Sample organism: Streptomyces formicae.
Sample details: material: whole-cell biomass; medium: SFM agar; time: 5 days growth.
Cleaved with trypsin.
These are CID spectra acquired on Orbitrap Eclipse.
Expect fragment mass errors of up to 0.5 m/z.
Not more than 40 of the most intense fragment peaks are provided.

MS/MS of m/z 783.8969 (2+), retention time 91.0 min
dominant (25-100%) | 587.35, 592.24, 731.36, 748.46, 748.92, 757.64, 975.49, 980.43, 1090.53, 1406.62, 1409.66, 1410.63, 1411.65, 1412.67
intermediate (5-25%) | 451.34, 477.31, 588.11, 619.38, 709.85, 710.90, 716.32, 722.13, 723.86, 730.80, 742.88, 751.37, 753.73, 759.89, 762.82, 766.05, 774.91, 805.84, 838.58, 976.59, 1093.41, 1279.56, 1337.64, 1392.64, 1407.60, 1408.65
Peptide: [+304.2071]-GDDWSDLWLR (99%)
Precursor mass error: -0.4 ppm; Share of listed intensity explained: 39%; Bonds covered: 6 of 9; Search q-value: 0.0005; Protein match: WD40 domain protein beta Propeller (KY5_5701, A0A291QG87); Location: 238-247; Species: Streptomyces formicae; Neutral mass: 1565.779 Da; Order not fixed by the main ion series: G1-D2, W4-D6
Peak assignments: 980.43 = b6 | 587.35 = y4 | 975.49 = y7 | 592.24 = b3 | 1090.53 = y8 | 774.91 = parent-H2O^2+ | 1093.41 = b7 | 477.31 = b2 | 1279.56 = b8 | 976.59 = y7 M+1 | 1392.64 = b9